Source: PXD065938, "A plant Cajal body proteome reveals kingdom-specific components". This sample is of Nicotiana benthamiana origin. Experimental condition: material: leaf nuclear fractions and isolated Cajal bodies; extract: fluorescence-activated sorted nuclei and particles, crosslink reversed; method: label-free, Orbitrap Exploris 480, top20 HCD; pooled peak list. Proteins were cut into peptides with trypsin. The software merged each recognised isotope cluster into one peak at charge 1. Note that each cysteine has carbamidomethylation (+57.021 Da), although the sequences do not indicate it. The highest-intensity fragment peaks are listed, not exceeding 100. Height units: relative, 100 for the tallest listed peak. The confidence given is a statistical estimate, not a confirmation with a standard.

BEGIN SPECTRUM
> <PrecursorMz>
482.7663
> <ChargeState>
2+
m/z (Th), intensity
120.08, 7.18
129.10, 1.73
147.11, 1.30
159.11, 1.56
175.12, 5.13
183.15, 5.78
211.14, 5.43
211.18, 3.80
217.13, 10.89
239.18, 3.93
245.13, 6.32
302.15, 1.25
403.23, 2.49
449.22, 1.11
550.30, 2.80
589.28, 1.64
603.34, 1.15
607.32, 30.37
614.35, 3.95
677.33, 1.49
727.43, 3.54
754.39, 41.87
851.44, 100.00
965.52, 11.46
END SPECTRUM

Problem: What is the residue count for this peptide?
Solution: It has 8 residues.

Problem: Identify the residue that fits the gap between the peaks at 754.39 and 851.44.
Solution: Observed difference: 97.05. Matching residue: proline (P). Residue mass: 97.05.

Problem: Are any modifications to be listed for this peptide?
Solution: Nope.

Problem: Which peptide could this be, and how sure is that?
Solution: IPFGFIDR
ID confidence: firm, 99%

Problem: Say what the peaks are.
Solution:
120.08  imm(F)
175.12  y(1)
183.15  a(2)
211.14  b(2)
217.13  internal PF-CO
245.13  internal PF
302.15  internal PFG
403.23  y(3)
449.22  internal PFGF
550.30  y(4)
607.32  y(5)
677.33  internal PFGFID
754.39  y(6)
851.44  y(7)

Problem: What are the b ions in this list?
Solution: b2.